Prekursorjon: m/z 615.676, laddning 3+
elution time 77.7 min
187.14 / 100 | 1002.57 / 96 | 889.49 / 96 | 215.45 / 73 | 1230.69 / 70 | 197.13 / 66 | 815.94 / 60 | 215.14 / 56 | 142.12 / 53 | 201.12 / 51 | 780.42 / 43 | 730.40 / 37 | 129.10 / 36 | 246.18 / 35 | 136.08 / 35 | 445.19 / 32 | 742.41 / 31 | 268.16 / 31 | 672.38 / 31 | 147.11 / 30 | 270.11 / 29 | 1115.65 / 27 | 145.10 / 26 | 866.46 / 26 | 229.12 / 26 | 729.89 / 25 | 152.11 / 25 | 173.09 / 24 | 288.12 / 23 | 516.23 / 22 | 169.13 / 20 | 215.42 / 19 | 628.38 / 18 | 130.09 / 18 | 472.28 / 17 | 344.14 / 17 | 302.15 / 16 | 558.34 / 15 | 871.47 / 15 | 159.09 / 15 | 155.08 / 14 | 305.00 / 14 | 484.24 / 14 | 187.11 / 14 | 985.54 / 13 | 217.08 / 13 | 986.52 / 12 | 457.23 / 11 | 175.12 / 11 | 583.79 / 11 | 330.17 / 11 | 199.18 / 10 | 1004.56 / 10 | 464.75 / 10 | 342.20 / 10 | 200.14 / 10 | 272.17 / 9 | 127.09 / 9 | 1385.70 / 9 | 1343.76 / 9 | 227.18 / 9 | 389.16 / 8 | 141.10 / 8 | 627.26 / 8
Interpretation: LTATDIDIIFNRPEVK
ID confidence: confident, 99%
Chemical formula: C83H137N21O26 | Monoisotopic mass: 1844.0044 Da | Share of listed intensity explained: 74% | Cleavages seen: 14 of 15 | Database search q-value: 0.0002 | Observed mass: 1844.006 Da | Residues the ladder does not order: P13-E14
Matched peaks: a2+ = 187.14 | y8+ = 1002.57 | y7+ = 889.49 | y10+ = 1230.69 | b2-H2O+ = 197.13 | y14++ = 815.94 | b2+ = 215.14 | int(DI-CO) = 201.12 | y13++ = 780.42 | y1-H2O+ = 129.10 | y2+ = 246.18 | int(TDID) = 445.19 | y6+ = 742.41 | b3-H2O+ = 268.16 | y11++ = 672.38 | y1+ = 147.11 | int(ATD-H2O) = 270.11 | y9+ = 1115.65 | int(TA-CO) = 145.10 | y15++ = 866.46 | int(DI) = 229.12 | y12++ = 729.89 | int(TA) = 173.09 | int(ATD) = 288.12 | y5+ = 628.38 | y1-NH3+ = 130.09 | y4+ = 472.28 | int(DID) = 344.14 | y9++ = 558.34 | y7-H2O+ = 871.47 | int(TA-H2O) = 155.08 | b5-H2O+ = 484.24 | y8-NH3+ = 985.54 | int(TD) = 217.08 | int(DIDI) = 457.23 | int(TDI) = 330.17 | int(II-CO) = 199.18 | int(IDI) = 342.20 | y11+ = 1343.76 | int(II) = 227.18 | int(TATD) = 389.16

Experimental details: Digestion was done with trypsin. Instrument used: Q Exactive HF-X. Fragmentation used: HCD.